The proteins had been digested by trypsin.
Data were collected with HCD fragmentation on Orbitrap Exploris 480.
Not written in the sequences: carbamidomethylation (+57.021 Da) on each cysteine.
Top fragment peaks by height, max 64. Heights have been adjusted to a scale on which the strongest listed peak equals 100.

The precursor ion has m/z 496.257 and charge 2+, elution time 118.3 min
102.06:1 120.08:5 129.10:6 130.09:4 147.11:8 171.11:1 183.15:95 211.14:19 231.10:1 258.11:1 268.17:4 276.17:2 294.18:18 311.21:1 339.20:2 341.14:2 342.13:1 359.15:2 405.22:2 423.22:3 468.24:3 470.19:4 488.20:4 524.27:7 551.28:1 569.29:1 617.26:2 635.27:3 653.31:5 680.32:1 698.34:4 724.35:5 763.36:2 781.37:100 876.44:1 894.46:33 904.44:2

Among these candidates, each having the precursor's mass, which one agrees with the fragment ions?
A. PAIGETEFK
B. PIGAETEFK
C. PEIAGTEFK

Option B, PIGAETEFK. Tally of matched b and y ions: 10 for A, 14 for B and 8 for C.

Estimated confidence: 99%
Explained peaks: y1+ (147.11) | y2+ (294.18) | y3+ (423.22) | y4+ (524.27) | y5+ (653.31) | y6+ (724.35) | y7+ (781.37) | y8+ (894.46) | b2+ (211.14) | b3+ (268.17) | b4+ (339.20) | b5+ (468.24) | b6+ (569.29) | b7+ (698.34) | y1-H2O+ (129.10) | y1-NH3+ (130.09) | y2-H2O+ (276.17) | y7-H2O+ (763.36) | y8-H2O+ (876.44) | b6-H2O+ (551.28) | b7-H2O+ (680.32) | a2+ (183.15) | a4+ (311.21) | int. IG (171.11) | int. ET (231.10) | int. GAE (258.11) | int. GAET (359.15) | imm. E (102.06) | imm. F (120.08)